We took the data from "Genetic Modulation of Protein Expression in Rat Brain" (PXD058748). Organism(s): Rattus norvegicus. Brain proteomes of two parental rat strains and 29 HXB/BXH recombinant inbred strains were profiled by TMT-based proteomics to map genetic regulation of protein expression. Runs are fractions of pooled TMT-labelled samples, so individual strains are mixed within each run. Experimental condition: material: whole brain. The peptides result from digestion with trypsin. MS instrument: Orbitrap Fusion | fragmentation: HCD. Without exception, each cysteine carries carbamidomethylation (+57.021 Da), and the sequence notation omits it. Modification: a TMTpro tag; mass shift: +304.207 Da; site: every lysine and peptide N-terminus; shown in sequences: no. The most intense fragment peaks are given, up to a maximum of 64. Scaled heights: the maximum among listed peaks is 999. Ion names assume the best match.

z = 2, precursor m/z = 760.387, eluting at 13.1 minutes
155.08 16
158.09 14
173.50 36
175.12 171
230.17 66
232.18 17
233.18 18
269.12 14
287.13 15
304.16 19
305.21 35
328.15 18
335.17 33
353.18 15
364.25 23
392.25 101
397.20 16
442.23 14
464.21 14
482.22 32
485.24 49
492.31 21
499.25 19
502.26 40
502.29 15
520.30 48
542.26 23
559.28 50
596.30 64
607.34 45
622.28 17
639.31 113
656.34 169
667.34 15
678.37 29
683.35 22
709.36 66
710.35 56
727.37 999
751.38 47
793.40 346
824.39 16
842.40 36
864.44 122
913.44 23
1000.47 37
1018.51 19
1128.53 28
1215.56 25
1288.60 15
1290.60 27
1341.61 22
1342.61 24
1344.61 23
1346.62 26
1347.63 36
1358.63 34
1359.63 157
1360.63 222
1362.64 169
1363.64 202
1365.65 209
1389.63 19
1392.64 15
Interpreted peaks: 155.08: int PG; 158.09: y1-NH3; 175.12: y1; 287.13: y2-NH3; 304.16: y2; 305.21: whole tag; 328.15: int PTE; 353.18: int PGPT; 364.25: a1; 392.25: b1; 482.22: int PGPTE; 485.24: y4-NH3; 492.31: a2; 502.26: y4; 502.29: b2-H2O; 520.30: b2; 542.26: y5-NH3; 559.28: y5; 607.34: b3; 639.31: y6-NH3; 656.34: y6; 678.37: b4; 709.36: y7-H2O; 710.35: y7-NH3; 727.37: y7; 751.38: precursor-H2O(2+); 793.40: b5; 824.39: y8-H2O; 842.40: y8; 864.44: b6; 913.44: y9; 1000.47: y10; 1018.51: b8; 1128.53: y11
Hits:
1. SQSADAPGPTER (confidence 99%)
Chemical formula: C56[13C]7H103N17[15N]2O24
Bond coverage: 10 of 11
Protein match: Homer protein homolog 3 (Homer3, Q9Z2X5)
Location: 156-167
Organism: Rattus norvegicus
Order not shown by the fragments: P9-T10